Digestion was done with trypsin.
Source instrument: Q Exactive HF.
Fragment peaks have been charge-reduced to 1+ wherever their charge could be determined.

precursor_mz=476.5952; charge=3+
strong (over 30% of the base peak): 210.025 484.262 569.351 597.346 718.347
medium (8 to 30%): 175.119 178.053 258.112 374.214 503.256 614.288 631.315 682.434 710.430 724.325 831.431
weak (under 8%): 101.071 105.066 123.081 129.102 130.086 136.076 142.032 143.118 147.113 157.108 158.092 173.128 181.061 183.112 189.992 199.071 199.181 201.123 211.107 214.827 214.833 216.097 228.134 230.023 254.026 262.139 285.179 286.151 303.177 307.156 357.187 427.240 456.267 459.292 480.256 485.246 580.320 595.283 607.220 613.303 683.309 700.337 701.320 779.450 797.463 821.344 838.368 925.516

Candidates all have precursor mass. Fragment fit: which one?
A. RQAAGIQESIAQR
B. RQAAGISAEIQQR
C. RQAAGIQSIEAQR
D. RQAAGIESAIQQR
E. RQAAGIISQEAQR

E, sequence RQAAGIISQEAQR. For the b and y ions, the match counts are 7 for A, 6 for B, 9 for C, 6 for D and 13 for E.

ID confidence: firm, 99%
Marked peaks: 101.071 [immonium Q]; 157.108 [y1-H2O]; 158.092 [y1-NH3]; 173.128 [internal IS-CO]; 175.119 [y1]; 183.112 [internal IS-H2O]; 201.123 [internal IS]; 216.097 [internal SQ]; 286.151 [y2-NH3]; 303.177 [y2]; 307.156 [y5-H2O++]; 357.187 [y3-NH3]; 374.214 [y3]; 427.240 [b4]; 456.267 [a5]; 484.262 [b5]; 485.246 [y4-H2O]; 503.256 [y4]; 569.351 [a6]; 580.320 [b6-NH3]; 597.346 [b6]; 613.303 [y5-H2O]; 614.288 [y5-NH3]; 631.315 [y5]; 682.434 [a7]; 700.337 [y6-H2O]; 701.320 [y6-NH3]; 710.430 [b7]; 718.347 [y6]; 779.450 [b8-H2O]; 797.463 [b8]; 831.431 [y7]; 925.516 [b9]